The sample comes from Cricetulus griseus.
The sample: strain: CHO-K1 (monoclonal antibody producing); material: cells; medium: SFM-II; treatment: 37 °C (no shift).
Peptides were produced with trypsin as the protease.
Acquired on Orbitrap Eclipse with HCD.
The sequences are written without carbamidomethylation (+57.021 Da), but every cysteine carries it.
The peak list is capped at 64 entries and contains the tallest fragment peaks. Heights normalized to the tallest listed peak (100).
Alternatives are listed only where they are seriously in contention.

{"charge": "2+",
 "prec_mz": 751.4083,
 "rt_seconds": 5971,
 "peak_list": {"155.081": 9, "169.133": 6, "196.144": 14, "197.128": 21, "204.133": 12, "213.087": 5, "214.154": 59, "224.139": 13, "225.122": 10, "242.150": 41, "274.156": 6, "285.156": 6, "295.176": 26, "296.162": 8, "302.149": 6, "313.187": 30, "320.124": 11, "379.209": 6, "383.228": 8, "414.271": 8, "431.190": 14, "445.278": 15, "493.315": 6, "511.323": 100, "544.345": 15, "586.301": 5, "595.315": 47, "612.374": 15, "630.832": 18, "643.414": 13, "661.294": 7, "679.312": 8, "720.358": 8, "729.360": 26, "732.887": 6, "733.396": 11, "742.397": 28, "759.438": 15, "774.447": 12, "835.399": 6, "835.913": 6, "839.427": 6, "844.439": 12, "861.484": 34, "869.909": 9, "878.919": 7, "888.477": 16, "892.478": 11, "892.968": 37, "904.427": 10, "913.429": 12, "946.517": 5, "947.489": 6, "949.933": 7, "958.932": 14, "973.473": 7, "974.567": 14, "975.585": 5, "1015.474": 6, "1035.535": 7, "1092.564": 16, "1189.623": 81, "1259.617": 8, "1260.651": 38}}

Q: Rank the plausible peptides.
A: QIAPGFEFTPPLGK
Probability correct: 0.90

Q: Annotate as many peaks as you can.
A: 204.133: y2, 414.271: y4, 511.323: y5, 612.374: y6, 759.438: y7, 888.477: y8, 1035.535: y9, 1092.564: y10, 1189.623: y11, 595.315: y11^2, 1260.651: y12, 630.832: y12^2, 242.150: b2, 313.187: b3, 224.139: b2-18, 225.122: b2-17, 295.176: b3-18, 296.162: b3-17, 973.473: b9-18, 214.154: a2, 742.397: prec-18^2, 155.081: internal-PG, 302.149: internal-PGF, 431.190: internal-PGFE, 679.312: internal-PGFEFT
Probably mixed in: IQHSITAQDHQPTPDSCIISMVVGQLK (4+, m/z 751.63): 379.209: b3, 445.278: y4, 544.345: y5, 643.414: y6, 774.447: y7, 861.484: y8, 974.567: y9, 1259.617: b11